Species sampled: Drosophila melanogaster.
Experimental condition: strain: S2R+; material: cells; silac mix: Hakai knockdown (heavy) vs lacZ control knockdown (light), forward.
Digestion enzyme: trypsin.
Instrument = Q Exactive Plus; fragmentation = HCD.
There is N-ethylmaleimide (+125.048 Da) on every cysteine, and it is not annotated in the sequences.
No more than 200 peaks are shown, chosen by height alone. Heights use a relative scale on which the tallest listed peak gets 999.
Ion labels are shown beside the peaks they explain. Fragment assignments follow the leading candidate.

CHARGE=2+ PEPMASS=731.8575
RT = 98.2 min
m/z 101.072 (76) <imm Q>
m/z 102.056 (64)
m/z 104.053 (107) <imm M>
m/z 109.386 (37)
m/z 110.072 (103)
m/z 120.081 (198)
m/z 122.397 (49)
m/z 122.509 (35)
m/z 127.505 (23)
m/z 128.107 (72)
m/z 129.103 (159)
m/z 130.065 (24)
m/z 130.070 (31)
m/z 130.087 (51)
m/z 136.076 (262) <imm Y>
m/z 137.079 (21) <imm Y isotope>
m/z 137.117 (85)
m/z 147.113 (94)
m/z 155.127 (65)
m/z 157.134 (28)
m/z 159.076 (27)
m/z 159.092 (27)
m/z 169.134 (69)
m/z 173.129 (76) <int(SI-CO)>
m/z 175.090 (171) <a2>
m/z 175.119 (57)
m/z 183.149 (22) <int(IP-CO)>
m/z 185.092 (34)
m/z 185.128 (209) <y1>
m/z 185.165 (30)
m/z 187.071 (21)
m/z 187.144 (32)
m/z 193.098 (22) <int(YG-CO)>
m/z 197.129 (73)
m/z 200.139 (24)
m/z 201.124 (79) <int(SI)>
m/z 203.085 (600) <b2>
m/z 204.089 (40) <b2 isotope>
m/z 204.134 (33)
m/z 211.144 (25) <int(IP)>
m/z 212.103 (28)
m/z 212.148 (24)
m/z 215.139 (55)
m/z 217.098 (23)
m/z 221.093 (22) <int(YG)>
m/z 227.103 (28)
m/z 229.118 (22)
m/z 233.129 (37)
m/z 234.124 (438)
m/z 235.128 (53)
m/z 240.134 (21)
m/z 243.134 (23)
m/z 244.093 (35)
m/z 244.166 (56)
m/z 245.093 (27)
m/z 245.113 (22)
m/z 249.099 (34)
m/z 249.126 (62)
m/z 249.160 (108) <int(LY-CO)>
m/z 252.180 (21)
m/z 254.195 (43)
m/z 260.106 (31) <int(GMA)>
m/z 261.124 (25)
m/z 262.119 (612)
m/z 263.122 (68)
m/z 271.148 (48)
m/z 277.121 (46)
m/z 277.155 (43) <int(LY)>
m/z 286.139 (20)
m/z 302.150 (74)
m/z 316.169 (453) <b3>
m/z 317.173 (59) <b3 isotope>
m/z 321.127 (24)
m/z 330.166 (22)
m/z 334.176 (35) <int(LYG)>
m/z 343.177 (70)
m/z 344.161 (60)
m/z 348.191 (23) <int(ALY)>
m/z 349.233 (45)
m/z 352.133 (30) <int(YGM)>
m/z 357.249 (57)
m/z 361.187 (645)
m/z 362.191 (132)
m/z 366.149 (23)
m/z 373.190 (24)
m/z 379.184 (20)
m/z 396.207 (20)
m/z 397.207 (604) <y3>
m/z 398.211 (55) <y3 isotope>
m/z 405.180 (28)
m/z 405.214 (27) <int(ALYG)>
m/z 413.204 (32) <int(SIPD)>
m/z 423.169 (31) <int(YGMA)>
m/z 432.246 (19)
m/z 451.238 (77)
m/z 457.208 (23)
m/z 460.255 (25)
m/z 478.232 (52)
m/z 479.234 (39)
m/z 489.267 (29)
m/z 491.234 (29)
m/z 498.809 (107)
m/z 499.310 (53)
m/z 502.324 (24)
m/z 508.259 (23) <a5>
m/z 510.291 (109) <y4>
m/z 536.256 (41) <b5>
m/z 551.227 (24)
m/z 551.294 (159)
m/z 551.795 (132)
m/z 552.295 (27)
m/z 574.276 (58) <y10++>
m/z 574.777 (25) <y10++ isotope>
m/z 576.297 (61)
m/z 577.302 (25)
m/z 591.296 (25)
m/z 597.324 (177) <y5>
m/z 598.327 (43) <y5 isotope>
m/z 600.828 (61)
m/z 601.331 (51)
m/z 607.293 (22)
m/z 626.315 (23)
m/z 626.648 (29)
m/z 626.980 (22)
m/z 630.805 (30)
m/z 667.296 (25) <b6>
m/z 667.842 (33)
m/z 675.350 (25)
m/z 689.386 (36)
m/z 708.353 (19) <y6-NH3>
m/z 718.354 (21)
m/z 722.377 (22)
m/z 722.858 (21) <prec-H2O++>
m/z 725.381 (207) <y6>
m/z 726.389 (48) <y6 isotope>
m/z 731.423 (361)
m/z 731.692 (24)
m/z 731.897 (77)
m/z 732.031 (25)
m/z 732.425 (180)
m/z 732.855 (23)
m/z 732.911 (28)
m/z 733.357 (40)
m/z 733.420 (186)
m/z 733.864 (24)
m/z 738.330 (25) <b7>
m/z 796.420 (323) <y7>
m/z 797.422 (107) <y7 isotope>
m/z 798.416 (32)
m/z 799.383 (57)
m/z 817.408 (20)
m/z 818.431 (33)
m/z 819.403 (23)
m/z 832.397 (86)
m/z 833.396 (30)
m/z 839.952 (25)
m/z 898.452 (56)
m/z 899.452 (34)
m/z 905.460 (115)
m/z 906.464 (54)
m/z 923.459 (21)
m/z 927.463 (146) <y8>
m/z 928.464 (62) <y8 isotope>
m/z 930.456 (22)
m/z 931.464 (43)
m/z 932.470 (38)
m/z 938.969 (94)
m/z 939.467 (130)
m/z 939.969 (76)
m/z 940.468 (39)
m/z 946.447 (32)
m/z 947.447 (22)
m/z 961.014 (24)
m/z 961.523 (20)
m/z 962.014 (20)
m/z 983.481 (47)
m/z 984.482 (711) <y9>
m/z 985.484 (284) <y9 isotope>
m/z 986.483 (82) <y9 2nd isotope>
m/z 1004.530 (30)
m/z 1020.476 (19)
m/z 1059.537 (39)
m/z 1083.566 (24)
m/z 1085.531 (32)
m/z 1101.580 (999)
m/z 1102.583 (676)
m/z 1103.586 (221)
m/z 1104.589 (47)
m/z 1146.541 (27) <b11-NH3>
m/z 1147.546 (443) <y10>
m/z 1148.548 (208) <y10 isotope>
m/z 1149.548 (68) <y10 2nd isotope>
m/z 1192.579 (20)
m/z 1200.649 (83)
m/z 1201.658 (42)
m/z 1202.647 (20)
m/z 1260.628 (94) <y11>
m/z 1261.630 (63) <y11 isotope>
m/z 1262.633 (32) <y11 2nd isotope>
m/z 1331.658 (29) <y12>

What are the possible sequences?
MALYGMAQSIPDR[Label:13C(6)15N(4)] [firm, 99%]

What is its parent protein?
Sphingosine-1-phosphate lyase (Sply, Q9V7Y2), residues 512 to 524.